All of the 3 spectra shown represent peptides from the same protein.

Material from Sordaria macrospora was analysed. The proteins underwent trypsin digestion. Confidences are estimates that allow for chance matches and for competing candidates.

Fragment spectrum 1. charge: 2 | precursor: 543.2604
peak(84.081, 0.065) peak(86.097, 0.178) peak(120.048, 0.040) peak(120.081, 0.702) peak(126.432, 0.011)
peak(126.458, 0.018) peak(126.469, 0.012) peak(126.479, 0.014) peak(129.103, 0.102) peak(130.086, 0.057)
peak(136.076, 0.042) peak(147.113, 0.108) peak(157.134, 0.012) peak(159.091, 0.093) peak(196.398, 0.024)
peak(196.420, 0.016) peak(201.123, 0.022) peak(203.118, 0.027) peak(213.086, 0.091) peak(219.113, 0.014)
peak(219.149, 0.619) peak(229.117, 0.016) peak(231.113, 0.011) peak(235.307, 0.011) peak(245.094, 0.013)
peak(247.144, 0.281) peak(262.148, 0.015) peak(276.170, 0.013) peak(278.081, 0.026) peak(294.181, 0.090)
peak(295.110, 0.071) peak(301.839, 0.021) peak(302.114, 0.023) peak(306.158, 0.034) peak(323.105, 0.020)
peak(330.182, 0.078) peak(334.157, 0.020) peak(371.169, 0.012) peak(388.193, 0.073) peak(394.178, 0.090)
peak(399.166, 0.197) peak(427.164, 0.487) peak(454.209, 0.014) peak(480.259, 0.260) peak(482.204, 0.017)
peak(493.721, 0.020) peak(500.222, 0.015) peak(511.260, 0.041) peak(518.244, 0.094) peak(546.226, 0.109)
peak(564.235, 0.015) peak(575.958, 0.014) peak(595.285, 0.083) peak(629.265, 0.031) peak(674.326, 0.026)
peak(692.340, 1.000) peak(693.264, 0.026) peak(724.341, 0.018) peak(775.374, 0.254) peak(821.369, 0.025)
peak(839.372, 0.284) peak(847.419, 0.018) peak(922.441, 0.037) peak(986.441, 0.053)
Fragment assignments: [(84.081, "imm. K-NH3"), (120.081, "imm. F"), (129.103, "y1-H2O"), (130.086, "y1-NH3"), (147.113, "y1"), (159.091, "imm. W"), (213.086, "int(PD)"), (219.149, "a2"), (245.094, "int(M(+15.99)P)"), (247.144, "b2"), (276.170, "y2-H2O"), (294.181, "y2"), (295.110, "int(FM(+15.99))"), (302.114, "int(DW)"), (330.182, "b3-CH4SO"), (394.178, "b3"), (399.166, "int(PDW)"), (480.259, "y3"), (493.721, "y7(2+)"), (511.260, "precursor-CH4SO(2+)"), (595.285, "y4"), (674.326, "y5-H2O"), (692.340, "y5"), (775.374, "y6-CH4SO"), (821.369, "y6-H2O"), (839.372, "y6"), (922.441, "y7-CH4SO"), (986.441, "y7")]
Peptide: VFM(+15.99)PDWFK
Certainty: confident

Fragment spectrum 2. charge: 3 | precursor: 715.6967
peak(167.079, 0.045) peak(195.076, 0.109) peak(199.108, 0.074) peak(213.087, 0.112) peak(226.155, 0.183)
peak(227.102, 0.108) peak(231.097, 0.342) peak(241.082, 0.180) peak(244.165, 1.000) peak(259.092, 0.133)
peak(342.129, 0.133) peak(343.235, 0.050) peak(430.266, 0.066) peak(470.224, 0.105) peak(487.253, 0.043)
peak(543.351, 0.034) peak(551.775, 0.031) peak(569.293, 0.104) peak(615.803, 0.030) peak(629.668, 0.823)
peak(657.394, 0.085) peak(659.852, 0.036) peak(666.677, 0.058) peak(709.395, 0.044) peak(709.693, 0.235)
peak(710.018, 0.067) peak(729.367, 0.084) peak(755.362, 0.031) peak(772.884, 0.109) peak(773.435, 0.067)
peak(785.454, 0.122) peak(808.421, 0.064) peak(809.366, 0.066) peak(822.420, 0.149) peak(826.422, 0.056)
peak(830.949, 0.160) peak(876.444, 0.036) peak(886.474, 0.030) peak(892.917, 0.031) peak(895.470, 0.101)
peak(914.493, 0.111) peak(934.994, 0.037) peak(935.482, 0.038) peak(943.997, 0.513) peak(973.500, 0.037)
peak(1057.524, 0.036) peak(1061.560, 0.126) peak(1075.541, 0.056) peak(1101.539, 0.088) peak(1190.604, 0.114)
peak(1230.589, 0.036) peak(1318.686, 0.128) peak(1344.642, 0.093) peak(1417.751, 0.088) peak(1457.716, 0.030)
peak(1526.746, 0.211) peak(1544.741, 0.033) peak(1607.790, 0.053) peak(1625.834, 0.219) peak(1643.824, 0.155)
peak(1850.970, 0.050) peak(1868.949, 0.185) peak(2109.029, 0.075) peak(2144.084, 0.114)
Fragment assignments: [(199.108, "int(EP-CO)"), (226.155, "y2-H2O"), (227.102, "int(EP)"), (231.097, "a2"), (241.082, "b2-H2O"), (244.165, "y2"), (259.092, "b2"), (342.129, "int(PED)"), (343.235, "y3"), (430.266, "y4"), (470.224, "int(PEDK)"), (543.351, "y5"), (569.293, "int(PEDKV)"), (629.668, "y16(3+)"), (657.394, "y6"), (659.852, "y11(2+)"), (709.395, "y12(2+)"), (709.693, "precursor-H2O(3+)"), (710.018, "precursor-NH3(3+)"), (773.435, "y13(2+)"), (785.454, "y7"), (809.366, "b7-H2O"), (830.949, "y14(2+)"), (892.917, "b15-H2O(2+)"), (895.470, "y15(2+)"), (914.493, "y8"), (934.994, "y16-H2O(2+)"), (935.482, "y16-NH3(2+)"), (943.997, "y16(2+)"), (1061.560, "y9"), (1190.604, "y10")]
Peptide: EEPEDKVKEFEQNLSVPK
Certainty: confident

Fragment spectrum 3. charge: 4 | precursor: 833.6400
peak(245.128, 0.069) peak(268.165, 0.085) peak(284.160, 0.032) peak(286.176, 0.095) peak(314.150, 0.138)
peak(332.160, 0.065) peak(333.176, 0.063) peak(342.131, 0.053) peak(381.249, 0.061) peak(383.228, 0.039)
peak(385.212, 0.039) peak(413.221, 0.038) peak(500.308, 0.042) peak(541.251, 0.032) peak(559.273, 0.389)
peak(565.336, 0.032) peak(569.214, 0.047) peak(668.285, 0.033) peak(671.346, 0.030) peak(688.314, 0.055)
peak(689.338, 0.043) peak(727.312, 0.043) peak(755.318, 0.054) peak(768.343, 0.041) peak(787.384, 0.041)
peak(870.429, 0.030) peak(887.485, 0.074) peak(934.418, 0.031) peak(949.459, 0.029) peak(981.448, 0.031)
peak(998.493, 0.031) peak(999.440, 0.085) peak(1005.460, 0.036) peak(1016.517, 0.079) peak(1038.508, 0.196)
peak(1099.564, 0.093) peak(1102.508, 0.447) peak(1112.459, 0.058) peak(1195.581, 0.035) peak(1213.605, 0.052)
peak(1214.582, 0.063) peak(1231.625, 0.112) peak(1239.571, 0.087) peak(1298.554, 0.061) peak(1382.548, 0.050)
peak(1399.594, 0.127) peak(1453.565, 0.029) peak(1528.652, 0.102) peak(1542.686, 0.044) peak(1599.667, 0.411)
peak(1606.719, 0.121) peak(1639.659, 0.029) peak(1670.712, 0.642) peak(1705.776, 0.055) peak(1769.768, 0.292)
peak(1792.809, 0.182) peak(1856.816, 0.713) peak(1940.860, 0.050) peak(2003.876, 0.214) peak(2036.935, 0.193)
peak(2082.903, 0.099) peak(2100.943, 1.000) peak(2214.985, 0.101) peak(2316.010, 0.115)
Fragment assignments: [(245.128, "int(PF)"), (268.165, "b3-H2O"), (286.176, "b3"), (314.150, "int(PFS-H2O)"), (332.160, "int(PFS)"), (333.176, "y3"), (342.131, "int(PED)"), (381.249, "b4-H2O"), (500.308, "b5"), (559.273, "y5"), (688.314, "y6"), (787.384, "y7"), (887.485, "b9"), (934.418, "y8"), (1005.460, "y9"), (1016.517, "b10"), (1038.508, "y10-CH4SO"), (1099.564, "b11-H2O"), (1102.508, "y10"), (1213.605, "b12-H2O"), (1214.582, "b12-NH3"), (1231.625, "b12"), (1239.571, "y11"), (1399.594, "y12"), (1528.652, "y13"), (1599.667, "y14"), (1606.719, "y15-CH4SO"), (1670.712, "y15"), (1705.776, "y16-CH4SO"), (1769.768, "y16"), (1792.809, "y17-CH4SO"), (1856.816, "y17"), (2003.876, "y18"), (2036.935, "y19-CH4SO"), (2082.903, "y19-H2O"), (2100.943, "y19"), (2214.985, "y20"), (2316.010, "y21")]
Peptide: VVSLTTTNAETNPFSVAAEC(+57.02)HPAM(+15.99)VEPEDAK
Certainty: confident

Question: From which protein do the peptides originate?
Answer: Dienelactone hydrolase domain-containing protein (SMACR_05023, A0A8S9A2Q1).

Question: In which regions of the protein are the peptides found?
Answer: VFMPDWFK (159-166), VVSLTTTNAETNPFSVAAECHPAMVEPEDAK (230-260), EEPEDKVKEFEQNLSVPK (273-290).

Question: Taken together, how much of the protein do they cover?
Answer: Of 334 residues, they cover 57 (17%).